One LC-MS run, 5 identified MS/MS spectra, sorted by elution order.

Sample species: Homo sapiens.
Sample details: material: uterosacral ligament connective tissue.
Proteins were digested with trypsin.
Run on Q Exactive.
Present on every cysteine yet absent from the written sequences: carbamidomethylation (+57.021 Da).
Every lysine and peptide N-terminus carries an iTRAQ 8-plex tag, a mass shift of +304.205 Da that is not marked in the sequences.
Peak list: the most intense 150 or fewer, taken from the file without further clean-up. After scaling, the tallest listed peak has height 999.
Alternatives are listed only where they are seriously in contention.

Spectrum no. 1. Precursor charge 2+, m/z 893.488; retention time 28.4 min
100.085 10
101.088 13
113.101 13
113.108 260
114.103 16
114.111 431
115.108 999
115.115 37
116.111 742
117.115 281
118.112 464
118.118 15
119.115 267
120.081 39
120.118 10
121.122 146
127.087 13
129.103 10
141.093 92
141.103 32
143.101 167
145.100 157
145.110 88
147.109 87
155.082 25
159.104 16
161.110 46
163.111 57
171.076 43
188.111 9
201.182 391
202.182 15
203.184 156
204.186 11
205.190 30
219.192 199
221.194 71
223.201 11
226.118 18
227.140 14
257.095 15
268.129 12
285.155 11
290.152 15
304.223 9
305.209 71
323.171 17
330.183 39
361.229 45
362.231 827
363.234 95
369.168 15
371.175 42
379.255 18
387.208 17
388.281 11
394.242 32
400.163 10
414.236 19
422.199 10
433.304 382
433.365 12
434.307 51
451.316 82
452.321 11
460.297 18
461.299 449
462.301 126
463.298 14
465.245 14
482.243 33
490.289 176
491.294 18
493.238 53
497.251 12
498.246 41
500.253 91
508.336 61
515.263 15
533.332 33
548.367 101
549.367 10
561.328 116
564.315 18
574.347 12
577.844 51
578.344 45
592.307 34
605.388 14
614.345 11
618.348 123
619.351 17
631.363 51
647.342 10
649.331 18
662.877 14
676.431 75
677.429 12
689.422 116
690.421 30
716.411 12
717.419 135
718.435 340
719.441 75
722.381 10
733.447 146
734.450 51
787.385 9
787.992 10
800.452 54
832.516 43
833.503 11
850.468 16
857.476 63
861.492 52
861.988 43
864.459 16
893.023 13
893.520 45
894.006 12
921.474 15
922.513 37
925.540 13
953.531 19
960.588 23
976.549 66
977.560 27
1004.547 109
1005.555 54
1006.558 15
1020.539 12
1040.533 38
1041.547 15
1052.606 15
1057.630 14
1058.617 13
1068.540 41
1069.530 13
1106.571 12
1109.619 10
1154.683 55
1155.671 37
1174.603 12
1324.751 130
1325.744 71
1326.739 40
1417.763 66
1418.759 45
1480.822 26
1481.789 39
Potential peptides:
* GQAGVM(+15.99)GFP(+15.99)GPK [0.90]
Molecular formula: C65[13C]14H128N20[15N]2O22S | Monoisotopic mass: 1784.9705 Da | Backbone bonds with an ion: 11 of 11 | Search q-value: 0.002 | Protein match: Collagen alpha-1(I) chain (COL1A1, P02452) | Order not shown by the fragments: none
Annotated peaks:
* 451.316 = y1
* 548.367 = y2
* 605.388 = y3
* 718.435 = y4
* 922.513 = y6
* 362.231 = b1
* 490.289 = b2
* 561.328 = b3
* 618.348 = b4
* 717.419 = b5
* 864.459 = b6
* 921.474 = b7
* 1068.540 = b8
* 433.304 = y1-H2O
* 1005.555 = y7-CH4SO
* 800.452 = b6-CH4SO
* 857.476 = b7-CH4SO
* 1004.547 = b8-CH4SO
* 1174.603 = b10-CH4SO
* 533.332 = a3
* 689.422 = a5
* 861.492 = precursor-CH4SO²⁺
* 268.129 = int. P(+15.99)GP
* 305.209 = whole tag
* 113.108 = reporter ion
* 114.103 = reporter ion
* 114.111 = reporter ion
* 115.108 = reporter ion
* 115.115 = reporter ion
* 116.111 = reporter ion
* 117.115 = reporter ion
* 118.112 = reporter ion
* 118.118 = reporter ion
* 119.115 = reporter ion
* 120.118 = reporter ion
* 121.122 = reporter ion
* 363.234 = b1 M+1
* 434.307 = y1-H2O M+1
* 452.321 = y1 M+1
* 491.294 = b2 M+1
* 549.367 = y2 M+1
* 619.351 = b4 M+1
* 690.421 = a5 M+1
* 719.441 = y4 M+1
* 861.988 = precursor-CH4SO²⁺ M+1
* 1006.558 = y7-CH4SO M+1

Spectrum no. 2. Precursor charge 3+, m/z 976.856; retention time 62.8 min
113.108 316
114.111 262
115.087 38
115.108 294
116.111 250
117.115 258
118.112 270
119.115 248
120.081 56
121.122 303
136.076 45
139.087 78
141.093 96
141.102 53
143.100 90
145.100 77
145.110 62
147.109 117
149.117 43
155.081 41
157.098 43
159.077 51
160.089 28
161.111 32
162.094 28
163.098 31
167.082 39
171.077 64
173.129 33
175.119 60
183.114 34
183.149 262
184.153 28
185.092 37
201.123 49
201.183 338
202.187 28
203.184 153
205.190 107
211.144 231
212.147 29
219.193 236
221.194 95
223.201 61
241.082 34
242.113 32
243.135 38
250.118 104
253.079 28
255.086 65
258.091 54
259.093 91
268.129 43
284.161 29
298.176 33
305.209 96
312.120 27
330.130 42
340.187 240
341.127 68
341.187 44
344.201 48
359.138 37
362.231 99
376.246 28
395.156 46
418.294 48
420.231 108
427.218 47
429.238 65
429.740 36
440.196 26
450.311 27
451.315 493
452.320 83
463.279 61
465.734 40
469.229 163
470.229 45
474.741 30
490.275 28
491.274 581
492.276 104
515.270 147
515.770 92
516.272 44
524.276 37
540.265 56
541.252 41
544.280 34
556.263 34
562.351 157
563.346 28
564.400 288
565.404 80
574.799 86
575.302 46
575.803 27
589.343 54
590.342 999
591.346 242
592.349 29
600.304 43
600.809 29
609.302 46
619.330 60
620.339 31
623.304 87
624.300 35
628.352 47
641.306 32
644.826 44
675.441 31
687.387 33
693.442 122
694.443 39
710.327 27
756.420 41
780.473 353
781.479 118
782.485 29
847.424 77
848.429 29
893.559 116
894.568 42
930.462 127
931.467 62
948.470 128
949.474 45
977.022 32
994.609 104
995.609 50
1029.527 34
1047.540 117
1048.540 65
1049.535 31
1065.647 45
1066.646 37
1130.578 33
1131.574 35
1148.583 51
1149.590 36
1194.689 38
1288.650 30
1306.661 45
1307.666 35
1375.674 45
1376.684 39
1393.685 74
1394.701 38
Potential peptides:
* GEVPCTVTSASPLEEATLSELK picked at isotope +2 [0.99]
Molecular formula: C112[13C]14H212N30[15N]2O44S | Monoisotopic mass: 2925.5466 Da | Backbone bonds with an ion: 18 of 21 | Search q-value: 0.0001 | Protein match: ATP synthase peripheral stalk subunit OSCP, mitochondrial (ATP5PO, P48047) | Order not shown by the fragments: S9-A10, P12-E14
Annotated peaks:
* 451.315 = y1
* 564.400 = y2
* 693.442 = y3
* 780.473 = y4
* 893.559 = y5
* 994.609 = y6
* 1065.647 = y7
* 1194.689 = y8
* 362.231 = b1
* 491.274 = b2
* 590.342 = b3
* 687.387 = b4
* 847.424 = b5
* 948.470 = b6
* 1047.540 = b7
* 1148.583 = b8
* 1306.661 = b10
* 1393.685 = b11
* 930.462 = b6-H2O
* 1029.527 = b7-H2O
* 1130.578 = b8-H2O
* 1288.650 = b10-H2O
* 1375.674 = b11-H2O
* 463.279 = a2
* 562.351 = a3
* 157.098 = int. SP-CO
* 159.077 = int. SA
* 167.082 = int. SP-H2O
* 173.129 = int. TV-CO
* 183.149 = int. PL-CO
* 185.092 = int. SP
* 201.123 = int. TV
* 211.144 = int. PL
* 241.082 = int. EE-H2O
* 243.135 = int. LE
* 258.091 = int. PC
* 259.093 = int. EE
* 298.176 = int. SPL
* 312.120 = int. EEA-H2O
* 330.130 = int. EEA
* 340.187 = int. PLE
* 341.127 = int. PCT-H2O
* 359.138 = int. PCT
* 427.218 = int. SPLE
* 469.229 = int. PLEE
* 540.265 = int. PLEEA
* 305.209 = whole tag
* 113.108 = reporter ion
* 114.111 = reporter ion
* 115.108 = reporter ion
* 116.111 = reporter ion
* 117.115 = reporter ion
* 118.112 = reporter ion
* 119.115 = reporter ion
* 121.122 = reporter ion
* 184.153 = int. PL-CO M+1
* 212.147 = int. PL M+1
* 341.187 = int. PLE M+1
* 452.320 = y1 M+1
* 470.229 = int. PLEE M+1
* 492.276 = b2 M+1
* 565.404 = y2 M+1
* 591.346 = b3 M+1
* 592.349 = b3 M+2
* 694.443 = y3 M+1
* 781.479 = y4 M+1
* 782.485 = y4 M+2
* 848.429 = b5 M+1
* 894.568 = y5 M+1
* 931.467 = b6-H2O M+1
* 949.474 = b6 M+1
* 995.609 = y6 M+1
* 1048.540 = b7 M+1
* 1049.535 = b7 M+2
* 1066.646 = y7 M+1
* 1131.574 = b8-H2O M+1
* 1149.590 = b8 M+1
* 1307.666 = b10 M+1
* 1376.684 = b11-H2O M+1

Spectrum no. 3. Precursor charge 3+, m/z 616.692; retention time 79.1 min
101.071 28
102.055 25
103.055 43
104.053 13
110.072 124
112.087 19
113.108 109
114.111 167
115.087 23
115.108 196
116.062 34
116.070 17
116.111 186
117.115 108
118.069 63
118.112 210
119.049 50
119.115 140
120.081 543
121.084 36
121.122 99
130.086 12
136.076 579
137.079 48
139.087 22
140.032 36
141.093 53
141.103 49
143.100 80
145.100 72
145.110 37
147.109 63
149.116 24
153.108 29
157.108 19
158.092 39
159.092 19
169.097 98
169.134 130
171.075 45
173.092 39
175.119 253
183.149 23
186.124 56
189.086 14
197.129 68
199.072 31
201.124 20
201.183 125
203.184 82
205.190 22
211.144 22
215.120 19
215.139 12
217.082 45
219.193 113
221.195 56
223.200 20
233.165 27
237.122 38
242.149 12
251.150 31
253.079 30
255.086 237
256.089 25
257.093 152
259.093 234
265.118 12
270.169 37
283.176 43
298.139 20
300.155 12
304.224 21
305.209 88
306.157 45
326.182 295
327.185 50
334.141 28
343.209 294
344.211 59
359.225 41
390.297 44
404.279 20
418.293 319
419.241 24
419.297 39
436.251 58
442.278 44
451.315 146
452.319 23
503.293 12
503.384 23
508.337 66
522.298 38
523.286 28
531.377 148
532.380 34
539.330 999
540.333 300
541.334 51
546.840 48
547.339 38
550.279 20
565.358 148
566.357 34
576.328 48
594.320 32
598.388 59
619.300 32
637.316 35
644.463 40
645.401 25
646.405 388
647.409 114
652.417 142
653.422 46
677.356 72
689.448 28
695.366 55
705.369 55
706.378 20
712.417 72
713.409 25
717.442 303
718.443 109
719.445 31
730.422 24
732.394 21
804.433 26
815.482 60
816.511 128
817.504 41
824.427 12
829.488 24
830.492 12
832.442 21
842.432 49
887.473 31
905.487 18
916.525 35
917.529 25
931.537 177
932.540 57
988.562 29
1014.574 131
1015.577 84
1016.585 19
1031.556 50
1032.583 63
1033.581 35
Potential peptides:
* LLDAVDTYIPVPAR picked at isotope +1 [0.99]
Molecular formula: C78[13C]7H139N20[15N]O24 | Monoisotopic mass: 1846.0507 Da | Backbone bonds with an ion: 12 of 13 | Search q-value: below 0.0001 | Protein match: Elongation factor Tu, mitochondrial (TUFM, P49411) | Order not shown by the fragments: P12-A13
Annotated peaks:
* 175.119 = y1
* 343.209 = y3
* 442.278 = y4
* 539.330 = y5
* 270.169 = y5²⁺
* 652.417 = y6
* 815.482 = y7
* 916.525 = y8
* 1031.556 = y9
* 418.293 = b1
* 531.377 = b2
* 646.405 = b3
* 717.442 = b4
* 816.511 = b5
* 931.537 = b6
* 1032.583 = b7
* 157.108 = y1-H2O
* 158.092 = y1-NH3
* 326.182 = y3-NH3
* 522.298 = y5-NH3
* 1014.574 = b7-H2O
* 390.297 = a1
* 503.384 = a2
* 689.448 = a4
* 141.103 = int. PA-CO
* 169.097 = int. PA
* 169.134 = int. PV-CO
* 183.149 = int. IP-CO
* 189.086 = int. DT-CO
* 197.129 = int. PV
* 199.072 = int. DT-H2O
* 211.144 = int. IP
* 217.082 = int. DT
* 237.122 = int. TY-CO
* 265.118 = int. TY
* 300.155 = int. LDA
* 112.087 = imm(R-NH3)
* 136.076 = imm(Y)
* 113.108 = reporter ion
* 114.111 = reporter ion
* 115.108 = reporter ion
* 116.111 = reporter ion
* 117.115 = reporter ion
* 118.112 = reporter ion
* 119.115 = reporter ion
* 121.122 = reporter ion
* 137.079 = imm(Y) M+1
* 327.185 = y3-NH3 M+1
* 344.211 = y3 M+1
* 419.297 = b1 M+1
* 532.380 = b2 M+1
* 540.333 = y5 M+1
* 541.334 = y5 M+2
* 647.409 = b3 M+1
* 653.422 = y6 M+1
* 718.443 = b4 M+1
* 719.445 = b4 M+2
* 917.529 = y8 M+1
* 932.540 = b6 M+1
* 1015.577 = b7-H2O M+1
* 1016.585 = b7-H2O M+2
* 1033.581 = b7 M+1

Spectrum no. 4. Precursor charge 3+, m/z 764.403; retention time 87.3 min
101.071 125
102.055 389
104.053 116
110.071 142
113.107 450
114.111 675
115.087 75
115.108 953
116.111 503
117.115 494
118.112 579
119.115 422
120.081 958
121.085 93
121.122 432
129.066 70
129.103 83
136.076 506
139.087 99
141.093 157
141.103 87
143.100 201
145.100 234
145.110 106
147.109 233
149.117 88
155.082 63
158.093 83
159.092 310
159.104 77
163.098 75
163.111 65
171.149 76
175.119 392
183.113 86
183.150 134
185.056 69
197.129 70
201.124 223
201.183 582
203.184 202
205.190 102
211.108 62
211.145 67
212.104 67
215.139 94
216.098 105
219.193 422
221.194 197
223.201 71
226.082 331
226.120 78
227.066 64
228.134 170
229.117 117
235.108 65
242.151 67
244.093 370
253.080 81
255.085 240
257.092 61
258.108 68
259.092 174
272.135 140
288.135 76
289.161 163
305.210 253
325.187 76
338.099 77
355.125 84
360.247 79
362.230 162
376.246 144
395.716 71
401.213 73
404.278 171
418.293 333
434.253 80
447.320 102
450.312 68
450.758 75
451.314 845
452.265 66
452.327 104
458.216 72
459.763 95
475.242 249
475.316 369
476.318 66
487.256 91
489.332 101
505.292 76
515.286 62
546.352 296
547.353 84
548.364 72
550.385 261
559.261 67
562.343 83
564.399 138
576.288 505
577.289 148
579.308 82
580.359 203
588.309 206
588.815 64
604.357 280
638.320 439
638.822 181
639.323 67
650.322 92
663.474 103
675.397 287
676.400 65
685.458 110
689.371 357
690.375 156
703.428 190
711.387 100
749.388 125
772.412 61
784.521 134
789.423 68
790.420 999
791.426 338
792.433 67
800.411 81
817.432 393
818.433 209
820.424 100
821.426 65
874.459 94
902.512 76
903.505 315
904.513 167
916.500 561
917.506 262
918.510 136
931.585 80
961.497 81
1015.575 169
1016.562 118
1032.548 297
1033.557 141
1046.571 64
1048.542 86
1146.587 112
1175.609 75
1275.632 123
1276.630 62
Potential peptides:
* GLAEDIENEVVQITWNR picked at isotope +1 [0.99]
Molecular formula: C93[13C]7H160N27[15N]O33 | Monoisotopic mass: 2289.1908 Da | Backbone bonds with an ion: 16 of 16 | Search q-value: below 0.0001 | Protein match: 116 kDa U5 small nuclear ribonucleoprotein component (EFTUD2, Q15029) | Order not shown by the fragments: none
Annotated peaks:
* 175.119 = y1
* 289.161 = y2
* 475.242 = y3
* 576.288 = y4
* 689.371 = y5
* 817.432 = y6
* 916.500 = y7
* 1015.575 = y8
* 362.230 = b1
* 475.316 = b2
* 546.352 = b3
* 675.397 = b4
* 790.420 = b5
* 903.505 = b6
* 1032.548 = b7
* 1146.587 = b8
* 1275.632 = b9
* 158.093 = y1-NH3
* 272.135 = y2-NH3
* 458.216 = y3-NH3
* 559.261 = y4-NH3
* 800.411 = y6-NH3
* 772.412 = b5-H2O
* 447.320 = a2
* 101.071 = imm(Q)
* 102.055 = imm(E)
* 159.092 = imm(W)
* 305.210 = whole tag
* 113.107 = reporter ion
* 114.111 = reporter ion
* 115.108 = reporter ion
* 116.111 = reporter ion
* 117.115 = reporter ion
* 118.112 = reporter ion
* 119.115 = reporter ion
* 121.122 = reporter ion
* 476.318 = b2 M+1
* 547.353 = b3 M+1
* 577.289 = y4 M+1
* 676.400 = b4 M+1
* 690.375 = y5 M+1
* 791.426 = b5 M+1
* 792.433 = b5 M+2
* 818.433 = y6 M+1
* 904.513 = b6 M+1
* 917.506 = y7 M+1
* 918.510 = y7 M+2
* 1033.557 = b7 M+1
* 1276.630 = b9 M+1

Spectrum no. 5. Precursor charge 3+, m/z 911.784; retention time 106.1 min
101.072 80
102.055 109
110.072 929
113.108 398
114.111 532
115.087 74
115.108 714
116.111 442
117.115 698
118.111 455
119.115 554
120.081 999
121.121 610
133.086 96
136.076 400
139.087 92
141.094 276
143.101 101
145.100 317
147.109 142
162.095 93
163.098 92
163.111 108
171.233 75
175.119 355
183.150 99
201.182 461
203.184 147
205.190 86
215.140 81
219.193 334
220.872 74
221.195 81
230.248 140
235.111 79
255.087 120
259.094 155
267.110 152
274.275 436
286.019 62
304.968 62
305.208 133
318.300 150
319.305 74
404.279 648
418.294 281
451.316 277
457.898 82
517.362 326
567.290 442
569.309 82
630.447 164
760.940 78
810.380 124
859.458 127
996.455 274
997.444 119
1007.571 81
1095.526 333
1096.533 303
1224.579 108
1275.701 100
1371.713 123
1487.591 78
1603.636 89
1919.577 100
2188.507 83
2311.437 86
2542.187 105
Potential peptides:
* VLIFDDSFEHEVWQDASSFR picked at isotope +2 [0.99]
Molecular formula: C118[13C]7H179N30[15N]O38 | Monoisotopic mass: 2730.3232 Da | Backbone bonds with an ion: 10 of 19 | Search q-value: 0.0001 | Protein match: Aspartyl/asparaginyl beta-hydroxylase (ASPH, Q12797) | Order not shown by the fragments: F4-D6, S7-H10, Q14-D15, A16-F19
Annotated peaks:
* 175.119 = y1
* 567.290 = y5
* 810.380 = y7
* 996.455 = y8
* 1095.526 = y9
* 1224.579 = y10
* 404.279 = b1
* 517.362 = b2
* 630.447 = b3
* 1007.571 = b6
* 859.458 = b12-H2O²⁺
* 101.072 = imm(Q)
* 102.055 = imm(E)
* 110.072 = imm(H)
* 113.108 = reporter ion
* 114.111 = reporter ion
* 115.108 = reporter ion
* 116.111 = reporter ion
* 117.115 = reporter ion
* 118.111 = reporter ion
* 119.115 = reporter ion
* 121.121 = reporter ion
* 1096.533 = y9 M+1